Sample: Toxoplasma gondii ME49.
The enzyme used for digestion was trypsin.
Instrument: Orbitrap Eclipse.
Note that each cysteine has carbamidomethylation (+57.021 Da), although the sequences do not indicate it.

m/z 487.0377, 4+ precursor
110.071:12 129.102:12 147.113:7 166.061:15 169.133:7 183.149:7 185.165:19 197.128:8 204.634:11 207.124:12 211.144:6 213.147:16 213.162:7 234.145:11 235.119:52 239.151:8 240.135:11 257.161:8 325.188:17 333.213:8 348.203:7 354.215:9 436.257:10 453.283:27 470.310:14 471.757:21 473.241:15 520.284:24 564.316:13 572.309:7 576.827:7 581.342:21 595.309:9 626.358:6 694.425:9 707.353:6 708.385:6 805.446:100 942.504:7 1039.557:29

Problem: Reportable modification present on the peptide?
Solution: No modifications to list.

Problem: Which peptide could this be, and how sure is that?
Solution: KQPVQIVLPHPLFDVSK (0.99)

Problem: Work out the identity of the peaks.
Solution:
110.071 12 immonium H
129.102 12 y_1-18
147.113 7 y_1
166.061 15 ?
169.133 7 int(PV-28)
183.149 7 int(LP-28)
185.165 19 int(IV-28)
197.128 8 int(PV)
204.634 11 ?
207.124 12 int(PH-28)
211.144 6 int(LP)
213.147 16 ?
213.162 7 int(IV)
234.145 11 y_2
235.119 52 int(PH)
239.151 8 b_2-18
240.135 11 b_2-17
257.161 8 b_2
325.188 17 int(QPV)
333.213 8 y_3
348.203 7 int(LPH)
354.215 9 b_3
436.257 10 b_4-17
453.283 27 b_4
470.310 14 ?
471.757 21 y_8^2
473.241 15 int(PLFD)
520.284 24 y_9^2
564.316 13 b_5-17
572.309 7 int(PLFDV)
576.827 7 y_10^2
581.342 21 b_5
595.309 9 y_5
626.358 6 y_11^2
694.425 9 b_6
707.353 6 int(PHPLFD)
708.385 6 ?
805.446 100 y_7
942.504 7 y_8
1039.557 29 y_9

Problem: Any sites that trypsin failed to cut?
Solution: The count is 1, after K1.